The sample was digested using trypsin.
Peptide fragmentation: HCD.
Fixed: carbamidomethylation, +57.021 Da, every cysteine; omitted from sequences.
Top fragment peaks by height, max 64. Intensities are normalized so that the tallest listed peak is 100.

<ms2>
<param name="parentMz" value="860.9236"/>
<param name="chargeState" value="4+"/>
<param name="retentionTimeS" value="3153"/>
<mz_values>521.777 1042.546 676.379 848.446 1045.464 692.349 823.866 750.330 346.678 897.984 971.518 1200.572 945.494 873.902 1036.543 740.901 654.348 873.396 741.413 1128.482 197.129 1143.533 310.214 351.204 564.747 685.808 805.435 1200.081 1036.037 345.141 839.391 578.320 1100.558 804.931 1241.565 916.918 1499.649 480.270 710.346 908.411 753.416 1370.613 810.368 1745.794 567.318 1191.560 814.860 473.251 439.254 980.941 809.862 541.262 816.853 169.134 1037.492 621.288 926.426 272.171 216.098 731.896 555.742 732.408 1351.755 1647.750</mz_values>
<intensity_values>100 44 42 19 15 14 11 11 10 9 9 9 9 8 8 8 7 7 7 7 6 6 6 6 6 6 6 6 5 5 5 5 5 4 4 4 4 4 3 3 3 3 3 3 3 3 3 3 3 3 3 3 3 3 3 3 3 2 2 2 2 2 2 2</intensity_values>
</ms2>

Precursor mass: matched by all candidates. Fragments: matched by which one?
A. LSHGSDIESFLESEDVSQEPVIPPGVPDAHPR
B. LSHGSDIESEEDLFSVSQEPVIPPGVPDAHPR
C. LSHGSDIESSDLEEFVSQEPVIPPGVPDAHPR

Best fit: C
Series b and y, matched ions: 26 for A, 26 for B and 37 for C.

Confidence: very high, 99%
Identified fragments:
- int(PV-CO), 169.13
- int(PV), 197.13
- int(SQ), 216.10
- y2, 272.17
- int(PVI), 310.21
- int(SQE), 345.14
- y6++, 346.68
- int(PPGV), 351.20
- int(EPVI), 439.25
- y9++, 473.25
- y4, 480.27
- y10++, 521.78
- b11-H2O++, 555.74
- b11++, 564.75
- y11++, 578.32
- b12++, 621.29
- y13++, 676.38
- b13++, 685.81
- y6, 692.35
- b7, 710.35
- y14-H2O++, 731.90
- y14++, 740.90
- b14++, 750.33
- y15++, 804.93
- y15++ isotope, 805.44
- b15-H2O++, 814.86
- b15++, 823.87
- b8, 839.39
- y8, 848.45
- b16++, 873.40
- b16++ isotope, 873.90
- y17++, 897.98
- b9-H2O, 908.41
- b17++, 916.92
- b9, 926.43
- y9, 945.49
- y18++, 971.52
- b18++, 980.94
- y19++, 1036.04
- y19++ isotope, 1036.54
- y10, 1042.55
- b19++, 1045.46
- y20++, 1100.56
- b11, 1128.48
- b21++, 1143.53
- b22-NH3++, 1191.56
- b22++, 1200.08
- b12, 1241.57
- y13, 1351.76
- b13, 1370.61
- b14, 1499.65
- b16, 1745.79